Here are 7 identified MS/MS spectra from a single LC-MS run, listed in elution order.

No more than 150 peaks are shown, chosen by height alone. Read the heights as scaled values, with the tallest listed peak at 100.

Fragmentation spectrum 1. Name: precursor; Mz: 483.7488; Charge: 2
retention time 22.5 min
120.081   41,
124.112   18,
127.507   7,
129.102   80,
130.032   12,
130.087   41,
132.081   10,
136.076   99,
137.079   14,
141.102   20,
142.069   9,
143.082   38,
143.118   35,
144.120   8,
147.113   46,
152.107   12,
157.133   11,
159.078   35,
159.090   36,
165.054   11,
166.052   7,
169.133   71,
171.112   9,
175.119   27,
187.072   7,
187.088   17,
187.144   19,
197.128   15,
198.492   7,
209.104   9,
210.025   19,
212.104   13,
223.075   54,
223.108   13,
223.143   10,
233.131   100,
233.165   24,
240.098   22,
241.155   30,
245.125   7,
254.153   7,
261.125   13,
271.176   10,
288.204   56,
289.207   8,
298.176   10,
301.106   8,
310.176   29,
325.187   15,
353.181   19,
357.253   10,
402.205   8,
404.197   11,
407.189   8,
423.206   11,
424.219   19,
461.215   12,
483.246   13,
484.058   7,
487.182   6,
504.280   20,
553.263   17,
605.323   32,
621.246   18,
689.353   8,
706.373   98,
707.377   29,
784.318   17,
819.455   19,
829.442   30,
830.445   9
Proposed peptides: {"M(+15.99)ITTSEIR": "confident"}
Calculated monoisotopic mass: 965.4852 Da; Backbone bonds with an ion: 6 of 7; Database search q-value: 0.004
Assigned peaks: 233.131 is a2, 706.373 is y6, 288.204 is y2, 605.323 is y5, 707.377 is y6+i, 175.119 is y1, 504.280 is y4, 819.455 is y7, 197.128 is b2-64, 261.125 is b2, 271.176 is y2-17, 298.176 is b3-64, 289.207 is y2+i, 689.353 is y6-17

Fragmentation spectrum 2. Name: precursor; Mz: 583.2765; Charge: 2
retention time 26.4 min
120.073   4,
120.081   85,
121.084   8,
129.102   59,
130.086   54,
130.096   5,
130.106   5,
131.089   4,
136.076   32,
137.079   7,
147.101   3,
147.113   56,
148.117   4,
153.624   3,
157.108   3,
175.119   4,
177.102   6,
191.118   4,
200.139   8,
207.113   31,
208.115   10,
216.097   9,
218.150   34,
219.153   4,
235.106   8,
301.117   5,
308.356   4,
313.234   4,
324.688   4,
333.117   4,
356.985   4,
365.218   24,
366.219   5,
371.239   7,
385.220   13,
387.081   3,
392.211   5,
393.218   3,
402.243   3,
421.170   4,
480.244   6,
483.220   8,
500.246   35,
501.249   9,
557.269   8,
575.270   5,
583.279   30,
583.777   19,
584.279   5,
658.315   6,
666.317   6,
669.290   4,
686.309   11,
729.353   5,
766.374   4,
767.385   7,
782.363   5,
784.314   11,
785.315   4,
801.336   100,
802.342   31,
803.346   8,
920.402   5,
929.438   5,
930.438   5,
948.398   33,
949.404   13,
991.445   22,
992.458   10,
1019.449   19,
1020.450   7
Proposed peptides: {"RLDDGEDFAK": "confident"}
Calculated monoisotopic mass: 1164.5411 Da; Backbone bonds with an ion: 7 of 9; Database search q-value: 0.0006
Assigned peaks: 801.336 is b7, 120.081 is imm(F), 129.102 is y1-18, 147.113 is y1, 130.086 is y1-17, 500.246 is b4, 218.150 is y2, 948.398 is b8, 802.342 is b7+i, 583.279 is precursor^2, 365.218 is y3, 991.445 is y9-18, 1019.449 is b9, 583.777 is precursor^2+i, 949.404 is b8+i, 385.220 is b3, 686.309 is b6, 784.314 is b7-17, 501.249 is b4+i, 557.269 is b5, 121.084 is imm(F)+i, 483.220 is b4-17, 200.139 is y2-18, 803.346 is b7+2i, 1020.450 is b9+i, 666.317 is y6, 658.315 is a6, 480.244 is y4, 366.219 is y3+i, 130.106 is y1-18+i, 584.279 is precursor^2+2i, 131.089 is y1-17+i, 219.153 is y2+i, 148.117 is y1+i, 785.315 is b7-17+i, 669.290 is b6-17

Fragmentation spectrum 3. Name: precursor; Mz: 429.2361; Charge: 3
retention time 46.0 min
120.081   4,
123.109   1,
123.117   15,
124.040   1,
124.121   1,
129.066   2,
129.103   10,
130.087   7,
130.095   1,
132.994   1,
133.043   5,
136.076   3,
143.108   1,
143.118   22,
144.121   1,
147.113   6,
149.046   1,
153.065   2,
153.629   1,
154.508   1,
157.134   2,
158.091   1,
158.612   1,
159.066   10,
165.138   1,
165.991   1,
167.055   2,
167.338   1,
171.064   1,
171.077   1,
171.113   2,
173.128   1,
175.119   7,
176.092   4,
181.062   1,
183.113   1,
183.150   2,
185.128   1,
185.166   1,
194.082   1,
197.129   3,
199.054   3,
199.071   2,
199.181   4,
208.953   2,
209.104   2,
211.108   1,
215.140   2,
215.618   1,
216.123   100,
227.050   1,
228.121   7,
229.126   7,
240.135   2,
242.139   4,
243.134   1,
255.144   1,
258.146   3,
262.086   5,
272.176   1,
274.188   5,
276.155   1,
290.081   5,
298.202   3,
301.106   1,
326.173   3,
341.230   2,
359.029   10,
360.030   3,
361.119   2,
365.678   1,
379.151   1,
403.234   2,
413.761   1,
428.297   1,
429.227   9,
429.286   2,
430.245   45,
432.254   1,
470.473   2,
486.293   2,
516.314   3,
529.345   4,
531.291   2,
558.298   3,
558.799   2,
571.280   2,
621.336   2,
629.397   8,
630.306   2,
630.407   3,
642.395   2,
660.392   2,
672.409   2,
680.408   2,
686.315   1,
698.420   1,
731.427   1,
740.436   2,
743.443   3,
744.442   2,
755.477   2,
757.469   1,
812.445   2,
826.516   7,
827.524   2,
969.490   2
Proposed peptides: {"GLC(+57.02)EAIRPIEK": "confident"}
Calculated monoisotopic mass: 1284.6860 Da; Backbone bonds with an ion: 7 of 10; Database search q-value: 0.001
Assigned peaks: 143.118 is a2, 129.103 is y1-18, 130.087 is y1-17, 826.516 is y7, 147.113 is y1, 133.043 is imm(C(cam)), 258.146 is y2-18, 558.298 is y9^2, 642.395 is y5, 171.113 is b2, 827.524 is y7+i, 486.293 is y4, 558.799 is y9^2+i, 755.477 is y6, 413.761 is y7^2, 276.155 is y2, 144.121 is a2+i

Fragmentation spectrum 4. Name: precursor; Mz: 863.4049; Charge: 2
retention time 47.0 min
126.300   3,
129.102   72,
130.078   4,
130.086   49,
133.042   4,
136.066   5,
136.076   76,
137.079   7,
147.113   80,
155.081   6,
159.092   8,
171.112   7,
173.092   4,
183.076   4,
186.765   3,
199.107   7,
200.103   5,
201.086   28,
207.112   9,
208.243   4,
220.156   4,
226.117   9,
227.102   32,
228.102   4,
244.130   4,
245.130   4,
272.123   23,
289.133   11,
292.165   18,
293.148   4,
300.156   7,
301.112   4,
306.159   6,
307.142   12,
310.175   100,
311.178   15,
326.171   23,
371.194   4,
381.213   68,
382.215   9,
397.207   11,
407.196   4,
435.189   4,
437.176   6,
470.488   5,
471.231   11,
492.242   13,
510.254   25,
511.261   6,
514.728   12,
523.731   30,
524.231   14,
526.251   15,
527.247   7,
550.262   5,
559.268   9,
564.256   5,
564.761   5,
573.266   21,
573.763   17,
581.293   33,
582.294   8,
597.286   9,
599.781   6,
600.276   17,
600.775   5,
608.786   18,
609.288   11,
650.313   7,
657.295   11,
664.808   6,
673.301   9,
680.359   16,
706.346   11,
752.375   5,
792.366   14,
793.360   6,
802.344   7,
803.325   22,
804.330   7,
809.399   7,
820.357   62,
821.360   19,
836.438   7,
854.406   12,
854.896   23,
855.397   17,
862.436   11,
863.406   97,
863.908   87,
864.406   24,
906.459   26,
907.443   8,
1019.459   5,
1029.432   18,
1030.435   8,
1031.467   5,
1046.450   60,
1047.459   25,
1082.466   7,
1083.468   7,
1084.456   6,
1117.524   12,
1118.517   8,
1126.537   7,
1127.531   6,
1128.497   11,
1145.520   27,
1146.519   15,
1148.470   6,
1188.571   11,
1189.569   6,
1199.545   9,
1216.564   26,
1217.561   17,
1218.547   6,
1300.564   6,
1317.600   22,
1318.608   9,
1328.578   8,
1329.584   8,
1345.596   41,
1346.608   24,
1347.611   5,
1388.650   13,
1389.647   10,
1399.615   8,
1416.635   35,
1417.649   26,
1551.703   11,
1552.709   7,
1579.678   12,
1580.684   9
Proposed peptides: {"QADREGYPEVAEAYK": "confident"}
Calculated monoisotopic mass: 1724.8006 Da; Backbone bonds with an ion: 13 of 14; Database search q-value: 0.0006
Assigned peaks: 310.175 is y2, 863.406 is precursor^2, 863.908 is precursor^2+i, 147.113 is y1, 136.076 is imm(Y), 129.102 is y1-18, 381.213 is y3, 820.357 is b7, 1046.450 is b9, 130.086 is y1-17, 1345.596 is b12, 1416.635 is b13, 581.293 is y5, 227.102 is int. PE, 523.731 is b9^2, 201.086 is int. AE, 1145.520 is b10, 1417.649 is b13+i, 906.459 is y8, 1216.564 is b11, 1047.459 is b9+i, 510.254 is y4, 864.406 is precursor^2+2i, 1346.608 is b12+i, 854.896 is precursor-17^2, 272.123 is int. AEA, 326.171 is int. PEV, 803.325 is b7-17, 1317.600 is a12, 573.266 is b10^2, 821.360 is b7+i, 292.165 is y2-18, 608.786 is b11^2, 1029.432 is b9-17, 573.763 is b10^2+i, 855.397 is precursor-17^2+i, 600.276 is b5, 1217.561 is b11+i, 680.359 is y6, 311.178 is y2+i, 1146.519 is b10+i, 526.251 is y9-18^2, 792.366 is a7, 524.231 is b9^2+i, 492.242 is y4-18, 1388.650 is a13, 1117.524 is a10, 514.728 is b9-18^2, 854.406 is precursor-18^2, 397.207 is int. PEVA, 706.346 is y12^2, 609.288 is b11^2+i, 1128.497 is b10-17, 471.231 is b4, 657.295 is b6, 1389.647 is a13+i, 382.215 is y3+i, 597.286 is int. PEVAEA, 1199.545 is b11-17, 673.301 is b12^2, 1318.608 is a12+i, 1329.584 is b12-17+i, 1399.615 is b13-17, 1030.435 is b9-17+i, 1328.578 is b12-17, 582.294 is y5+i, 300.156 is int. EVA, 804.330 is b7-17+i, 1126.537 is y10, 137.079 is imm(Y)+i, 199.107 is int. PE-28, 171.112 is int. VA, 802.344 is b7-18, 809.399 is y7, 511.261 is y4+i, 599.781 is b11-18^2, 1127.531 is y10+i, 200.103 is b2, 1347.611 is b12+2i, 435.189 is int. AEAY, 293.148 is y2-17, 173.092 is int. AE-28, 371.194 is int. VAEA, 183.076 is b2-17

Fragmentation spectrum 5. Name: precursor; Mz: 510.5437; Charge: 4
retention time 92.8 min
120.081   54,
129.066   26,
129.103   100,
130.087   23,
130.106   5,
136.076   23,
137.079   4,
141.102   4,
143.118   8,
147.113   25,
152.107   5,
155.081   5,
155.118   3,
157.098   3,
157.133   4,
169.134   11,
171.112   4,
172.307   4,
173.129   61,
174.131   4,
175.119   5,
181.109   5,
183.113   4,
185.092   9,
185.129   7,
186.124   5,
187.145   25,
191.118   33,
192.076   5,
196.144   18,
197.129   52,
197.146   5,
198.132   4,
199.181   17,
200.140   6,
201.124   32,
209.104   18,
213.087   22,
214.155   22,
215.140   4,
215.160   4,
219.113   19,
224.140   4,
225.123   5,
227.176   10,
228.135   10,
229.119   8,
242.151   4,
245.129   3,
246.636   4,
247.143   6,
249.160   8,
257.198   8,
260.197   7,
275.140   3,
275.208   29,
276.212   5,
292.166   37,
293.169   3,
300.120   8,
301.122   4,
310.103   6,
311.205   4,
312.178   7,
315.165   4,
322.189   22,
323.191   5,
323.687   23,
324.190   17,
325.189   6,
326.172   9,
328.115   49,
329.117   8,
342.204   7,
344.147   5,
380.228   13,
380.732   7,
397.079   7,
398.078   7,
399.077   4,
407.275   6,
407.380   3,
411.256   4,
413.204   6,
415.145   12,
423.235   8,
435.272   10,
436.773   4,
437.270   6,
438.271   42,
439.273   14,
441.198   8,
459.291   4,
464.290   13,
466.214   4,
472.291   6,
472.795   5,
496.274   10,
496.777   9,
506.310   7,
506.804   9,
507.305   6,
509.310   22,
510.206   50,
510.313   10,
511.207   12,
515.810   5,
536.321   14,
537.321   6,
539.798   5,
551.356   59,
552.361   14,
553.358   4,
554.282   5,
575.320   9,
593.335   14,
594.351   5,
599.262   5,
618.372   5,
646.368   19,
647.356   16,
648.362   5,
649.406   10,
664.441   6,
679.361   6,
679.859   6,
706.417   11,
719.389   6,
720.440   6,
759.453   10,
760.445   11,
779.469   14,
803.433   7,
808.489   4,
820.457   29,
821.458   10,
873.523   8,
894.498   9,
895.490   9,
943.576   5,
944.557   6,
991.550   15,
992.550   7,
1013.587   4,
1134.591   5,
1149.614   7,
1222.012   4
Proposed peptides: {"QITIAHIIASPDDIIYKK": "confident"}
Calculated monoisotopic mass: 2038.1463 Da; Backbone bonds with an ion: 11 of 17; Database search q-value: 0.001
Assigned peaks: 129.103 is y1-18, 551.356 is y4, 328.115 is int. PDD, 438.271 is y3, 275.208 is y2, 147.113 is y1, 130.087 is y1-17, 136.076 is imm(Y), 323.687 is b6-18^2, 214.155 is a2, 322.189 is int. IAH, 646.368 is b6-18, 324.190 is b6-18^2+i, 647.356 is b6-17, 991.550 is y8, 552.361 is y4+i, 439.273 is y3+i, 779.469 is y6, 380.228 is b7-18^2, 415.145 is int. SPDD, 760.445 is b7-17, 435.272 is int. IAHI, 496.274 is y8^2, 759.453 is b7-18, 326.172 is b3-17, 496.777 is y8^2+i, 894.498 is y7, 575.320 is y10^2, 329.117 is int. PDD+i, 300.120 is int. SPD, 873.523 is b8-17, 423.235 is int. TIAH, 257.198 is y2-18, 441.198 is int. PDDI, 380.732 is b7-18^2+i, 992.550 is y8+i, 1149.614 is y10, 342.204 is int. DII, 437.270 is b8-17^2, 664.441 is y5, 325.189 is b3-18, 472.291 is b9-18^2, 944.557 is b9-17, 679.859 is b13-17^2, 679.361 is b13-18^2, 943.576 is b9-18, 344.147 is int. DDI, 225.123 is b2-17, 276.212 is y2+i, 515.810 is b10-18^2, 472.795 is b9-18^2+i, 539.798 is y9^2, 648.362 is b6-17+i, 323.191 is int. IAH+i, 554.282 is int. PDDII, 130.106 is y1-18+i, 242.151 is b2, 137.079 is imm(Y)+i, 224.140 is b2-18, 436.773 is b8-18^2, 215.160 is a2+i

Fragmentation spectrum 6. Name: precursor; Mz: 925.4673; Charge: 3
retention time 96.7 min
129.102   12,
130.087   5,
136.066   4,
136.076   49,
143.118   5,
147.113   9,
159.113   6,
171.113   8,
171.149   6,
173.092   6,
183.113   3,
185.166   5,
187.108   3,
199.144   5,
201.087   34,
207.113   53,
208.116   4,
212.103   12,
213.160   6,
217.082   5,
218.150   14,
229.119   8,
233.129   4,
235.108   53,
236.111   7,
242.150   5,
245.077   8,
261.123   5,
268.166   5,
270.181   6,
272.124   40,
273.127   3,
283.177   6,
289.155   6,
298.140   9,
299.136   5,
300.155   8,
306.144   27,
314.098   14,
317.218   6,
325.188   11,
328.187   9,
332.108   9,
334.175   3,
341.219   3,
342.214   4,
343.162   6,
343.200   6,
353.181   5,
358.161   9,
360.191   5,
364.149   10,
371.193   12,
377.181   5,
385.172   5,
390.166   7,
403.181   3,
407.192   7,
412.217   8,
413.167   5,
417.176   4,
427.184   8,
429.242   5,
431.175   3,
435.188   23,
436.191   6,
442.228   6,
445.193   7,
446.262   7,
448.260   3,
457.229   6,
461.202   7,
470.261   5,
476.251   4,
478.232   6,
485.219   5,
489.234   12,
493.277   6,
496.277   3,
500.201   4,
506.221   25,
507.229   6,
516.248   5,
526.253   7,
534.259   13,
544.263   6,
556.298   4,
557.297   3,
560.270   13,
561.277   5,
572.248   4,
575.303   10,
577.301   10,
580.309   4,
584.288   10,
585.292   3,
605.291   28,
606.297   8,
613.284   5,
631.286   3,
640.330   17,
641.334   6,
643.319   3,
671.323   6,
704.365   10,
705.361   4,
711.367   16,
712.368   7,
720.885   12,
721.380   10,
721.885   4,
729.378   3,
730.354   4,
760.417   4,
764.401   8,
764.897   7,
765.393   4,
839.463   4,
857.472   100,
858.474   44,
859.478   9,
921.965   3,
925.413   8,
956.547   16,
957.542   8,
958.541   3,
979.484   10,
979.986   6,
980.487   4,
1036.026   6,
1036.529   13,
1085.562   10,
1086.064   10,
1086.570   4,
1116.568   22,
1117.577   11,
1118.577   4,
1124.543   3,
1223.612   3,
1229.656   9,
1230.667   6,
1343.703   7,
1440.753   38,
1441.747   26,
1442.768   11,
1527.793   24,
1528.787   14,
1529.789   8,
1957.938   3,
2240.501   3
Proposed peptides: {"AYAEAVVLDESVSPNLC(+57.02)VPGKEEVAK": "confident"}
Calculated monoisotopic mass: 2773.3844 Da; Backbone bonds with an ion: 21 of 25; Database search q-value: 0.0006
Assigned peaks: 857.472 is y8, 207.113 is a2, 235.108 is b2, 136.076 is imm(Y), 858.474 is y8+i, 272.124 is int. AEA, 1440.753 is y13, 201.087 is int. AE, 605.291 is b6, 306.144 is b3, 1441.747 is y13+i, 506.221 is b5, 1527.793 is y14, 435.188 is b4, 1116.568 is y10, 640.330 is int. PGKEEV, 956.547 is y9, 1528.787 is y14+i, 218.150 is y2, 314.098 is int. DES-18, 1036.529 is y19^2+i, 212.103 is int. PN, 720.885 is y13^2, 129.102 is y1-18, 371.193 is int. AEAV, 325.188 is int. PNL, 1117.577 is y10+i, 575.303 is y5, 1086.064 is y20^2+i, 364.149 is int. YAE, 979.484 is y18^2, 1085.562 is y20^2, 577.301 is a6, 721.380 is y13^2+i, 704.365 is b7, 584.288 is int. PNLC(+57.02)V, 332.108 is int. DES, 859.478 is y8+2i, 147.113 is y1, 328.187 is int. VLD, 358.161 is int. LDE, 1229.656 is y11, 245.077 is int. DE, 1529.789 is y14+2i, 412.217 is int. SPNL, 300.155 is int. EAV, 606.297 is b6+i, 229.119 is int. LD, 764.401 is y14^2, 171.113 is int. AV, 445.193 is int. LDES, 446.262 is y4, 407.192 is a4, 236.111 is b2+i, 1343.703 is y12, 764.897 is y14^2+i, 478.232 is a5, 213.160 is int. VL, 979.986 is y18^2+i, 317.218 is y3, 457.229 is int. VLDE, 436.191 is b4+i, 1230.667 is y11+i, 1036.026 is y19^2, 343.200 is y6-18^2, 171.149 is int. VV-28, 283.177 is int. PGK, 270.181 is int. AVV, 507.229 is b5+i, 641.334 is int. PGKEEV+i, 159.113 is y3^2, 173.092 is int. AE-28, 199.144 is int. VV, 185.166 is int. VL-28, 429.242 is y8^2, 299.136 is int. SPN, 485.219 is int. PNLC(+57.02), 143.118 is int. AV-28, 470.261 is y9-17^2, 130.087 is y1-17, 217.082 is int. ES, 765.393 is y14^2+2i, 839.463 is y8-18, 417.176 is b4-18, 721.885 is y13^2+2i, 760.417 is y7, 208.116 is a2+i, 1118.577 is y10+2i, 980.487 is y18^2+2i, 1086.570 is y20^2+2i, 187.108 is int. SV, 273.127 is int. AEA+i, 403.181 is int. ESVS, 1957.938 is y18, 431.175 is int. DESV, 921.965 is y17^2, 585.292 is int. PNLC(+57.02)V+i

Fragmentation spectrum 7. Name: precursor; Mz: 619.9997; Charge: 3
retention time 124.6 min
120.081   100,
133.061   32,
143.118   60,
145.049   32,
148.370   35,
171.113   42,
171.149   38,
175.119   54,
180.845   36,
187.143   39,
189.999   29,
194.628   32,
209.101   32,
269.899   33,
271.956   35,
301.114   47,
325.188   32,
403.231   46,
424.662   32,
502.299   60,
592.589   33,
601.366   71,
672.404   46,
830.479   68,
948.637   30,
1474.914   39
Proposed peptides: {"GLATLC(+57.02)IGGGQGTAVVVER": "probable"}
Calculated monoisotopic mass: 1856.9778 Da; Backbone bonds with an ion: 7 of 18; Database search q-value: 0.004
Assigned peaks: 601.366 is y5, 830.479 is y8, 502.299 is y4, 143.118 is a2, 175.119 is y1, 672.404 is y6, 403.231 is y3, 171.113 is b2, 325.188 is b4-18

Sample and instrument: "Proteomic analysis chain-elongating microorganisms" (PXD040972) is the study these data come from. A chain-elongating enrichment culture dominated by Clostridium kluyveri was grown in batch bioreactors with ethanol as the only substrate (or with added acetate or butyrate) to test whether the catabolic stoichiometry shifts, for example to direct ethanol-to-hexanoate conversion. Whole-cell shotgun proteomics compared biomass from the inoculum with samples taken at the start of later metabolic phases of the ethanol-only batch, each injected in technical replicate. Cell pellets lysed by bead beating in TEAB/NaDOC/B-PER, TCA precipitation, reduction, alkylation, trypsin digestion, HLB SPE; nanoLC C18 (EASY-nLC 1200) with Q Exactive Plus Orbitrap, DDA top 10, label-free quantification. The sample: organism: Clostridium kluyveri-dominated enrichment culture; material: cell pellet; medium: mineral medium. Digestion protease: trypsin. Which fragmentation method? HCD.